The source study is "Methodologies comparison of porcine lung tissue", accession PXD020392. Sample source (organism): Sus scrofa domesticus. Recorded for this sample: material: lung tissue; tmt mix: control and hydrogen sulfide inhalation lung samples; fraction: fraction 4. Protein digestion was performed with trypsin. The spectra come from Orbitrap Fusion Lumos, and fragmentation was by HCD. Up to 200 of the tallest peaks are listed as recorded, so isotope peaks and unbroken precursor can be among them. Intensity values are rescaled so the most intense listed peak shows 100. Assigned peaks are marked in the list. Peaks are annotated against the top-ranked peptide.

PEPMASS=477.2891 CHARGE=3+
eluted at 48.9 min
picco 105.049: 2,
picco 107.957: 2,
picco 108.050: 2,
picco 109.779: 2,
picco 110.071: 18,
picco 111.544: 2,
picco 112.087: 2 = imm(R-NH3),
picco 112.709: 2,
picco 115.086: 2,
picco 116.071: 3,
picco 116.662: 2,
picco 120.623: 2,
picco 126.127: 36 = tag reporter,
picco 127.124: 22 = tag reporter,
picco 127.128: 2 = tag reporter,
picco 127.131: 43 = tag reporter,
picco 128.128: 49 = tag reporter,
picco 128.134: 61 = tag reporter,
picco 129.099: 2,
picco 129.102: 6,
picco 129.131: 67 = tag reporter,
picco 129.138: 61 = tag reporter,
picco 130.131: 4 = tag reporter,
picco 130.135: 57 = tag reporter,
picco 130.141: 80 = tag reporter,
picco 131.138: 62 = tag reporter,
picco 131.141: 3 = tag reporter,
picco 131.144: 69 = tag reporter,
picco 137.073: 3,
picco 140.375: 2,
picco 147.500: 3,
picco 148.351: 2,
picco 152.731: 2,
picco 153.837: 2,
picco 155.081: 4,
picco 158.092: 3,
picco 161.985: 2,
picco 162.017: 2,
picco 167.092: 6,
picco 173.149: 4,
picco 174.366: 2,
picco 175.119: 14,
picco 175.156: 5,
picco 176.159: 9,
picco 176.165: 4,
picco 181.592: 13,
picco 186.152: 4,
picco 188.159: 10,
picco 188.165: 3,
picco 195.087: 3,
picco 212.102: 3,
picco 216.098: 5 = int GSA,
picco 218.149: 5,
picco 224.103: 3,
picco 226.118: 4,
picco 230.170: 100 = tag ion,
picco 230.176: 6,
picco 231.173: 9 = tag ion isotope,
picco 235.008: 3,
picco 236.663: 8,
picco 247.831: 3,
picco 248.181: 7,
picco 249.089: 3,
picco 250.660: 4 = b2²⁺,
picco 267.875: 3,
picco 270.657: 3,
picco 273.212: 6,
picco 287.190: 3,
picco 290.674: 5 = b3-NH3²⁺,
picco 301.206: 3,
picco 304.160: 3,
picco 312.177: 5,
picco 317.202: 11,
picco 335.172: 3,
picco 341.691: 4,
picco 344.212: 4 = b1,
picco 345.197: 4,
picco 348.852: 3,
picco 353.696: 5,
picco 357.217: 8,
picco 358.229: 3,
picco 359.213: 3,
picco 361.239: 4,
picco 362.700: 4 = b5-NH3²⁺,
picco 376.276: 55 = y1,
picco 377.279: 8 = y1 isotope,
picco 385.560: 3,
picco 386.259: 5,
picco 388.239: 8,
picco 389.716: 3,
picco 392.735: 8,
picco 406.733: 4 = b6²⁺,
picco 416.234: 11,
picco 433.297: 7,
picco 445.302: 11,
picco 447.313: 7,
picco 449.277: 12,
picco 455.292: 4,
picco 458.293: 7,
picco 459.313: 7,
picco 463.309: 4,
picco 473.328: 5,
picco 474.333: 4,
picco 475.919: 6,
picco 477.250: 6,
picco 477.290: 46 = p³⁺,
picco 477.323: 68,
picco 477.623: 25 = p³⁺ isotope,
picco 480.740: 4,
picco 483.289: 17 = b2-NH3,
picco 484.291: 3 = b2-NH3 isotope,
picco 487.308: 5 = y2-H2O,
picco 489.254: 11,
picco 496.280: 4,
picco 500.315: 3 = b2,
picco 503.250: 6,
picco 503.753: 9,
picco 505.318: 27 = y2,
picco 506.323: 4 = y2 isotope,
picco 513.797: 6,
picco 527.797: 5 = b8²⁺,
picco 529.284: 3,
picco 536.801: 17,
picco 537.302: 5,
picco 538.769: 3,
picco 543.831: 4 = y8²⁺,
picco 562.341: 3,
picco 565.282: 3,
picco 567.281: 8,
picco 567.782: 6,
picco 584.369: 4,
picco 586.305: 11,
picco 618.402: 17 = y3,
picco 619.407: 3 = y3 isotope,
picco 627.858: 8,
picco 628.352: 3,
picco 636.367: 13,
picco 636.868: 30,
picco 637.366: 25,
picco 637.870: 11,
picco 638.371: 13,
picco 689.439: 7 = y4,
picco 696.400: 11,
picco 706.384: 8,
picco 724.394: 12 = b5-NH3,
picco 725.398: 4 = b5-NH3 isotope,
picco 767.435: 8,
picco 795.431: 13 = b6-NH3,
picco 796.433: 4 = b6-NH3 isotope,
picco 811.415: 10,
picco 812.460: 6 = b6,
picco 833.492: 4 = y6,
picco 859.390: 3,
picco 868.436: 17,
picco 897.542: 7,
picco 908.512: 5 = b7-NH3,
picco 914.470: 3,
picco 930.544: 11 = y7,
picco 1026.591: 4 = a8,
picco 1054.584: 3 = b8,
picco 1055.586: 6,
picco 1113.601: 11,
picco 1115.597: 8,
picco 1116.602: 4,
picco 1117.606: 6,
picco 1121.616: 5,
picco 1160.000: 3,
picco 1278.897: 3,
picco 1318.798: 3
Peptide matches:
1. [TMT6plex]-NRPGSALEK[TMT6plex]	99%
Modified residues: a TMT 6/10/11-plex tag on the N-terminus and a TMT 6/10/11-plex tag on K9
Calculated monoisotopic mass: 1428.8455 Da
Precursor mass error: +0.0 ppm
Bonds covered: 7 of 8
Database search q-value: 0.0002
From protein: Cytochrome b-c1 complex subunit 1, mitochondrial (UQCRC1, A0A4X1T0P2)
Protein's organism: Sus scrofa
Observed mass: 1428.845 Da